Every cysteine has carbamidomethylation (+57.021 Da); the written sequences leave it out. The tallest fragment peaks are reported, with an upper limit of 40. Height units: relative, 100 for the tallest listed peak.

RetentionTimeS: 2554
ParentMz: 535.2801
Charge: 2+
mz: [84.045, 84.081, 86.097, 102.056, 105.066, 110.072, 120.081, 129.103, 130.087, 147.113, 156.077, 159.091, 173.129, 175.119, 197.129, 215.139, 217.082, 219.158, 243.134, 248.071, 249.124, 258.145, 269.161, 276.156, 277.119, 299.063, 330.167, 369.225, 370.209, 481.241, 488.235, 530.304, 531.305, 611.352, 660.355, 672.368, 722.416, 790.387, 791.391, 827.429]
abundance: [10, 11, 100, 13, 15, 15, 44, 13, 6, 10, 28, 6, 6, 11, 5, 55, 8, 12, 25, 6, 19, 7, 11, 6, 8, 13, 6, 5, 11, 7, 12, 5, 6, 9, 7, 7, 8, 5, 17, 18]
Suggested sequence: LESELQTLH [confident, 99%]
Modifications: none; Calculated monoisotopic mass: 1068.5451 Da; Matched intensity: 54%; Bond coverage: 6 of 8; Precursor neutral mass: 1068.546 Da; Stretches of unproven order: L1-E2, L5-Q6
Annotated peaks: 84.045 [imm. E-H2O], 86.097 [imm. L/I], 102.056 [imm. E], 110.072 [imm. H], 156.077 [y1], 215.139 [a2], 217.082 [int(ES)], 243.134 [b2], 269.161 [y2], 330.167 [b3], 370.209 [y3], 481.241 [y4-NH3], 611.352 [y5], 827.429 [y7]

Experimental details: Organism of origin: Drosophila melanogaster. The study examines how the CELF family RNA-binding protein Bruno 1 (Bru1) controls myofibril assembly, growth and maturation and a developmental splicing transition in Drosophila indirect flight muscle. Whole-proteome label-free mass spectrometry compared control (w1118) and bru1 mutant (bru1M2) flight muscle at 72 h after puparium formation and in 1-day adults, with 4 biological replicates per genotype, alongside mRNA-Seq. Experimental condition: material: flight muscle. The digestion used trypsin. Mass spectrometer Q Exactive HF, fragmentation HCD.